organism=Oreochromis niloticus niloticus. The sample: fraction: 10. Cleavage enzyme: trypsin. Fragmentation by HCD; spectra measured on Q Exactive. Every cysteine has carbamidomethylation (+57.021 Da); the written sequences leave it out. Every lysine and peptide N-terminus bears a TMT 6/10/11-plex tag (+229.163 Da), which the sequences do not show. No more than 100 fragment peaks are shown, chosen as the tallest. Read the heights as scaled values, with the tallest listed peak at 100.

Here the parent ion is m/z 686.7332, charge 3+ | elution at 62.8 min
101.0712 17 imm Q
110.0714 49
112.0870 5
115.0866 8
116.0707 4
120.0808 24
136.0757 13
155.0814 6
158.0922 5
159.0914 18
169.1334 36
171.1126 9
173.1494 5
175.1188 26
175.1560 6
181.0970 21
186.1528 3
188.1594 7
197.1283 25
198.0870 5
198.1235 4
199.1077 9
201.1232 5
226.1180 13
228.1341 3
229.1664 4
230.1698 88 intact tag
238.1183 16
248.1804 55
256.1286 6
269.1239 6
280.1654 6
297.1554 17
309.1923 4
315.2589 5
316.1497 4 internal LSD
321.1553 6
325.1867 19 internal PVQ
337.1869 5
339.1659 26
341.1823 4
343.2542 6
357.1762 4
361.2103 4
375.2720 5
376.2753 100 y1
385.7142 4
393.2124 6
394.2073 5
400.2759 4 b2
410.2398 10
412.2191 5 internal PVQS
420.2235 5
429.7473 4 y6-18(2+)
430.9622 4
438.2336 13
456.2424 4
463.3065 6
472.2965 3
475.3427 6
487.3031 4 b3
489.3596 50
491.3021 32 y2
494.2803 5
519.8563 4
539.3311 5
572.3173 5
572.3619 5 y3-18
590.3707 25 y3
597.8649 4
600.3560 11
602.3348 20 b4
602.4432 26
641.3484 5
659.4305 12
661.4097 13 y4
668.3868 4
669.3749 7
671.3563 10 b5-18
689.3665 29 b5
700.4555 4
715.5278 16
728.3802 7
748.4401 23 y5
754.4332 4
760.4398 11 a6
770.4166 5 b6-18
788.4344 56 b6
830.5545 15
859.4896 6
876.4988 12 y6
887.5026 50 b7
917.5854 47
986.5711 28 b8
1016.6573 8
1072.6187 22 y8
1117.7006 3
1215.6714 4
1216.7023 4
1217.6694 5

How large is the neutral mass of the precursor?
2057.178 Da, found by subtracting 1.00728 from the m/z and multiplying the difference by 3.

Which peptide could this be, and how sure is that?
GLSDSVVVPVQSAVDK
Match probability: 0.99